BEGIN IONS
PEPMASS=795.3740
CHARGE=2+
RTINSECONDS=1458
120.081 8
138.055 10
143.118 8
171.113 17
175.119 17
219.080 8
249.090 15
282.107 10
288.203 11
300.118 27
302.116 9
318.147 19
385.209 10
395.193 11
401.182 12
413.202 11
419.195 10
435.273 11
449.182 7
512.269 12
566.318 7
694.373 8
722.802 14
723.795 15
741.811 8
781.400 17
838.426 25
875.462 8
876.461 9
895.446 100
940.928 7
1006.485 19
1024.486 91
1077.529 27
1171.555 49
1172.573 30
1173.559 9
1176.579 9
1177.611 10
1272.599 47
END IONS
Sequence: VAM[Oxidation]TFEGGSQMFLR
Estimated probability: 0.99
Elemental formula: C69H108N18O21S2; Calculated monoisotopic mass: 1588.7378 Da; Error: -2.7 ppm; Intensity explained: 67%; Backbone bonds with an ion: 12 of 13; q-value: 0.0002; Order not shown by the fragments: V1-A2
Assignments: y1 +R at 175.119, y2 +L at 288.203, y3 +F at 435.273, y4 +M at 566.318, y5 +Q at 694.373, y6 +S at 781.400, y7 +G at 838.426, y8 +G at 895.446, y9 +E at 1024.486, y10 +F at 1171.555, y11 +T at 1272.599, b2 +VA at 171.113, b3 +M[Oxidation] at 318.147, b4 +T at 419.195, y9-H2O at 1006.485, b4-H2O at 401.182, a2 at 143.118, int(AM[Oxidation]) at 219.080, int(M[Oxidation]T) at 249.090, imm F at 120.081

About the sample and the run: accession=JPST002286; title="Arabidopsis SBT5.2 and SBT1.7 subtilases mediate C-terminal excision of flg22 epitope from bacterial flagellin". Sample conditions: organism: Arabidopsis thaliana; strain: Columbia; material: native 2D gel piece of submerged culture medium; genotype: wild type; medium: B5 liquid medium with 1% sucrose; extract: in-gel Lys-C/trypsin digest. enzyme=trypsin. MS/MS on Q Exactive, fragmentation by HCD.